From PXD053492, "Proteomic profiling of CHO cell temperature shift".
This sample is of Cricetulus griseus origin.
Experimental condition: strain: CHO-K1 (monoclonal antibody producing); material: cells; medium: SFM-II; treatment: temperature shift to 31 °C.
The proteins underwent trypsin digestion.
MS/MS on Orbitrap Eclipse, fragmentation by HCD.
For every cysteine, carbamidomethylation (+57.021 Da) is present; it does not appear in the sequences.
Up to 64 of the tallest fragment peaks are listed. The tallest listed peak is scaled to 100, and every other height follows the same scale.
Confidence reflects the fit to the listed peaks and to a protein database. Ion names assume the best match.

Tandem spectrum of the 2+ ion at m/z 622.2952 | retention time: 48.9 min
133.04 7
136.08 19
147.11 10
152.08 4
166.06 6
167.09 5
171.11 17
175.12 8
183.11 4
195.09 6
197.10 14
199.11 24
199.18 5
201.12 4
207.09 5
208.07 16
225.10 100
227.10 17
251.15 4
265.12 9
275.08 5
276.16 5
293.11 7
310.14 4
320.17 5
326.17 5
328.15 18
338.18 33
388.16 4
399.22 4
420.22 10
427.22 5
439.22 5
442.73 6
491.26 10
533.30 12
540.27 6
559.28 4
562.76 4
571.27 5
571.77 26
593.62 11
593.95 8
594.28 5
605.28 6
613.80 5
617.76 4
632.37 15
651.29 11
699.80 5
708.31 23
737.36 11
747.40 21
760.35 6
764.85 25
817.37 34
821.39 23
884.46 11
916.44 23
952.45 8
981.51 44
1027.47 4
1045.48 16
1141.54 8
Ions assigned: y1+ (147.11), y2+ (276.16), y3+ (439.22), y4+ (540.27), y6+ (760.35), y7+ (817.37), y8+ (916.44), y9+ (1045.48), y10++ (571.77), b2+ (199.11), b3+ (328.15), b4+ (427.22), y9-H2O+ (1027.47), y10-H2O++ (562.76), b3-H2O+ (310.14), a2+ (171.11), a4+ (399.22), immonium Y (136.08)
Matches:
#1 TPEVGGYTYEK: 99%
Mods: none
Theoretical neutral mass: 1242.5768 Da
Precursor mass error: -0.8 ppm
Share of listed intensity explained: 29%
Observed mass: 1242.576 Da
Order not shown by the fragments: G6-Y7
Likely also present: SHLLNCCPHDVLSGTR/3 at m/z 622.63, with y1+ (175.12), b2+ (225.10), b3+ (338.18), y4+ (420.22), y5+ (533.30), y6+ (632.37), y7+ (747.40), y8+ (884.46), y9+ (981.51), y10+ (1141.54)